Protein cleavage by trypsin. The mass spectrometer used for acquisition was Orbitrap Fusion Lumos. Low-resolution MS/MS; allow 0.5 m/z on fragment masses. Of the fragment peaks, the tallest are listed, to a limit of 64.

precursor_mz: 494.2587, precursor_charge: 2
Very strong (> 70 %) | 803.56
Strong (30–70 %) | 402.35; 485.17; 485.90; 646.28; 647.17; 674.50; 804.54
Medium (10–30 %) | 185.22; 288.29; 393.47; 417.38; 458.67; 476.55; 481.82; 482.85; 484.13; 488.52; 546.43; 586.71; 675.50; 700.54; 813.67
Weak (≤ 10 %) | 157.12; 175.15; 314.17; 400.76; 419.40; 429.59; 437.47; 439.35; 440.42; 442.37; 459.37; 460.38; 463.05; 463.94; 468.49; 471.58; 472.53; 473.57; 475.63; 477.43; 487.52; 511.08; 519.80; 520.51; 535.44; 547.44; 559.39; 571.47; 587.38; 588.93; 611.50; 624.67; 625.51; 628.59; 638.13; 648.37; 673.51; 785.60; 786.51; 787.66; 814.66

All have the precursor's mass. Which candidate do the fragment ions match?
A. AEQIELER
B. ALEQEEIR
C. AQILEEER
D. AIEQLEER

The answer is B.

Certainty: secure, 99%
Assignments: y1 = 175.15, b2 = 185.22, y2 = 288.29, b3 = 314.17, y6-H2O++ = 393.47, y6++ = 402.35, y3 = 417.38, b4 = 442.37, precursor-H2O++ = 485.17, y4 = 546.43, y4 iso1 = 547.44, b5 = 571.47, y5 = 674.50, y5 iso1 = 675.50, b6 = 700.54, y6 = 803.56, y6 iso1 = 804.54, b7 = 813.67, b7 iso1 = 814.66